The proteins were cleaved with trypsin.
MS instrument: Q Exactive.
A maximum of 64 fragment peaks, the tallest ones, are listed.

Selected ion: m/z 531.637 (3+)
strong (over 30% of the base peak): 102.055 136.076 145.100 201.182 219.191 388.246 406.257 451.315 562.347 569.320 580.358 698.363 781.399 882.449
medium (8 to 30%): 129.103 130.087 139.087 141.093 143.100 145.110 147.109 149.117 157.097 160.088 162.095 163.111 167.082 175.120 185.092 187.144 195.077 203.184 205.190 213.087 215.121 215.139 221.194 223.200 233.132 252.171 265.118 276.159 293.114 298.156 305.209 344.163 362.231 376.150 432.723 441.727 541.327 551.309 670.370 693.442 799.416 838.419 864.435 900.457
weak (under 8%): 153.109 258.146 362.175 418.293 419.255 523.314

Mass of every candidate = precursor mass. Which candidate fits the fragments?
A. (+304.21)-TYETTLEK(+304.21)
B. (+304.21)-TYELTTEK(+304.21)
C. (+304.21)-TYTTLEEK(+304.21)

Candidate A, (+304.21)-TYETTLEK(+304.21).

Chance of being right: 0.99
What each peak is:
mz,ion
102.055,Imm-E
136.076,Imm-Y
187.144,int TL-CO
215.139,int TL
265.118,int YE-CO
293.114,int YE
305.209,whole tag
406.257,b1
451.315,y1
541.327,a2
551.309,b2-H2O
562.347,y2-H2O
569.320,b2
580.358,y2
670.370,a3
693.442,y3
698.363,b3
781.399,b4-H2O
799.416,b4
882.449,b5-H2O
900.457,b5